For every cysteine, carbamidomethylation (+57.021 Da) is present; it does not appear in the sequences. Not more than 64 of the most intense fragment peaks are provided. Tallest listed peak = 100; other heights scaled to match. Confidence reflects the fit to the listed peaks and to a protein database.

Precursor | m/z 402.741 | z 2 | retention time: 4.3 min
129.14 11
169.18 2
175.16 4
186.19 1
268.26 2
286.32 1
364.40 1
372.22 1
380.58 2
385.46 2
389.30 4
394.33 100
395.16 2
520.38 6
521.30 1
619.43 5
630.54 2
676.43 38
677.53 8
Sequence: KGVMTIR, very strong
Formula: C34H65N11O9S; Calculated mass: 803.4687 Da; Matched intensity: 37%; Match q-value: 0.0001; Protein's organism: Trypanosoma brucei; Precursor neutral mass: 803.467 Da
Peak annotations: 175.16 (y(1) +R) | 389.30 (y(3) +TI) | 520.38 (y(4) +M) | 619.43 (y(5) +V) | 676.43 (y(6) +G) | 186.19 (b(2) +KG) | 169.18 (b(2)-NH3) | 268.26 (b(3)-NH3) | 521.30 (y(4) isotope) | 677.53 (y(6) isotope)

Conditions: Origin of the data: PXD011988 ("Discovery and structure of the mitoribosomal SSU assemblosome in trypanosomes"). The sample material stems from Trypanosoma brucei brucei TREU927. Conditions of this sample: strain: TREU927; material: affinity-purified mitoribosomal small subunit assembly intermediate. Protease used: trypsin. For these measurements the instrument was LTQ Orbitrap Elite. Fragment tolerance: 0.5 m/z.